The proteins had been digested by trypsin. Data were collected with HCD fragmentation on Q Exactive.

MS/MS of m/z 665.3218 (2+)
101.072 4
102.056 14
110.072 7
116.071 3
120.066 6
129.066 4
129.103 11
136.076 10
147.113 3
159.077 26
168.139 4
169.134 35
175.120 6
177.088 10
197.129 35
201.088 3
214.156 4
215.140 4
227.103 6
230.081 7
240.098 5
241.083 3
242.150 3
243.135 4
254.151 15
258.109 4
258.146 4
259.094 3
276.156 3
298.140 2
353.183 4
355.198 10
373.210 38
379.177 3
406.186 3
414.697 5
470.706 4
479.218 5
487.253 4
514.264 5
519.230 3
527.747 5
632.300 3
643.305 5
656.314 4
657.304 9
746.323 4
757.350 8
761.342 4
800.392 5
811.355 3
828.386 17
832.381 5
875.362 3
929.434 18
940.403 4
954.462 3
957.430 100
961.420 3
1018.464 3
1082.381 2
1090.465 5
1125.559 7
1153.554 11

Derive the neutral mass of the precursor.
1328.629 Da. Working: subtract the proton mass 1.00728 from the m/z, then multiply by 2.

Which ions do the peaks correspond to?
120.066 y1; 177.088 y2; 276.156 y3; 373.210 y4; 514.264 b4; 643.305 b5; 757.350 b6; 379.177 b6^2+; 828.386 b7; 414.697 b7^2+; 957.430 b8; 479.218 b8^2+; 527.747 b9^2+; 1153.554 b10; 102.056 y1-18; 159.077 y2-18; 258.146 y3-18; 355.198 y4-18; 811.355 b7-17; 406.186 b7-17^2+; 940.403 b8-17; 470.706 b8-17^2+; 519.230 b9-17^2+; 800.392 a7; 929.434 a8; 1125.559 a10; 656.314 prec-18^2+; 169.134 internal-PV-28; 197.129 internal-PV; 201.088 internal-AE; 227.103 internal-EP; 254.151 internal-PVG; 298.140 internal-AEP

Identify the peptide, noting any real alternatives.
LREDENAEPVGT - 99%